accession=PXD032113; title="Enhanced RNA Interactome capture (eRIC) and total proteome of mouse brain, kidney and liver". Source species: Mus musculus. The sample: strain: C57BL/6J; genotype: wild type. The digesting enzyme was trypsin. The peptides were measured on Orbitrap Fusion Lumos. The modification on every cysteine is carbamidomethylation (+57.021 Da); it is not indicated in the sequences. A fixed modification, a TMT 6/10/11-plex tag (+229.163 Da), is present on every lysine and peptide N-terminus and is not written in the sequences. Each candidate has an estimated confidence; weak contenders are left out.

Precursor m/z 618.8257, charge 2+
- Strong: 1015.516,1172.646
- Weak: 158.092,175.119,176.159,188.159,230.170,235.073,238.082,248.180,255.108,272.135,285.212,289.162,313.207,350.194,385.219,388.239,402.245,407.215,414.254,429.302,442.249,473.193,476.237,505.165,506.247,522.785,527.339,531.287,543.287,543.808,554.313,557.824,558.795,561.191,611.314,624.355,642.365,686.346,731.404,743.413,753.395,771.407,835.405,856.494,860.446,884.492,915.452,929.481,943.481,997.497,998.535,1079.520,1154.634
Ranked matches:
1) M[Oxidation]EISELNR (probable, 90%)
Modified residues: oxidation on M1
Formula: C48[13C]4H90N13[15N]O18S
Calculated mass: 1235.6383 Da
Precursor error: -1.2 ppm
Identified fragments: 158.092 (y_1-17); 175.119 (y_1); 230.170 (tag ion); 272.135 (y_2-17); 289.162 (y_2); 385.219 (y_3-17); 402.245 (y_3); 442.249 (b_2-64); 506.247 (b_2); 531.287 (y_4); 642.365 (b_4-64); 731.404 (y_6); 771.407 (b_5-64); 835.405 (b_5); 860.446 (y_7); 884.492 (b_6-64); 998.535 (b_7-64)